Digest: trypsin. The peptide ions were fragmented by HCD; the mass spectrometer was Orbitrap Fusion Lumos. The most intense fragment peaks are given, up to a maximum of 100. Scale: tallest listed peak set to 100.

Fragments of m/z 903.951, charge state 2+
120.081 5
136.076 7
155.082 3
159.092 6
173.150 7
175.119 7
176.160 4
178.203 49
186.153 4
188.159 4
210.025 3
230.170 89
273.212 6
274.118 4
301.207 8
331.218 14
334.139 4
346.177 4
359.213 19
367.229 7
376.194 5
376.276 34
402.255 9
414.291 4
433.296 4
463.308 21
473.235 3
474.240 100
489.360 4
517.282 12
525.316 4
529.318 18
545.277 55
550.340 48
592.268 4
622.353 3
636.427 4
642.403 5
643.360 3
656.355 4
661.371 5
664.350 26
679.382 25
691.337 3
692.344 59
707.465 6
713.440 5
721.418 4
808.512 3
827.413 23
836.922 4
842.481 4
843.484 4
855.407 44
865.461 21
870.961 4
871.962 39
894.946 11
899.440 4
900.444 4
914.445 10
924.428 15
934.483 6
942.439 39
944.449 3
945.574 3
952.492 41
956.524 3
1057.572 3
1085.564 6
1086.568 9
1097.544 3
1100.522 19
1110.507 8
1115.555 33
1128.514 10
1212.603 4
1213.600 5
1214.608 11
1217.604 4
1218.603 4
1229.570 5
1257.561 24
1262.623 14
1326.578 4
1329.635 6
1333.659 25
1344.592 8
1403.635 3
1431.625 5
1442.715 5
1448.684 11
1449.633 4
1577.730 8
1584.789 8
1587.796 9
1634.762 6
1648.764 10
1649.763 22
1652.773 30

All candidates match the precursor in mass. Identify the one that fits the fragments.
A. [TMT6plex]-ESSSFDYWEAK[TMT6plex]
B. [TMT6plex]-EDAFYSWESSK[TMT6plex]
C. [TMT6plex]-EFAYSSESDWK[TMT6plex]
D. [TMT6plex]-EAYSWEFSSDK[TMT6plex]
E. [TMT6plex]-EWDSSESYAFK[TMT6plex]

[TMT6plex]-EDAFYSWESSK[TMT6plex] (B). Match counts for b and y ions: 4 for A, 20 for B, 6 for C, 6 for D and 5 for E.

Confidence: 99%
Labelled peaks:
b2	474.240
cleaved tag	230.170
b4	692.344
b3	545.277
y3	550.340
b5	855.407
y6	952.492
b6	942.439
y1	376.276
y7	1115.555
a4	664.350
y4	679.382
y9	1333.659
b8	1257.561
a5	827.413
y2	463.308
y5	865.461
a7	1100.522
b1	359.213
b6-18	924.428
y8	1262.623
a1	331.218
a3	517.282
y10	1448.684
precursor-18^2+	894.946
b7	1128.514
a6	914.445
b7-18	1110.507
b9	1344.592
imm(Y)	136.076
imm(W)	159.092
y6-18	934.483
y4-18	661.371
imm(F)	120.081
b10	1431.625
a8	1229.570
b9-18	1326.578
int DAF	334.139
int SW	274.118
y7-18	1097.544
a10	1403.635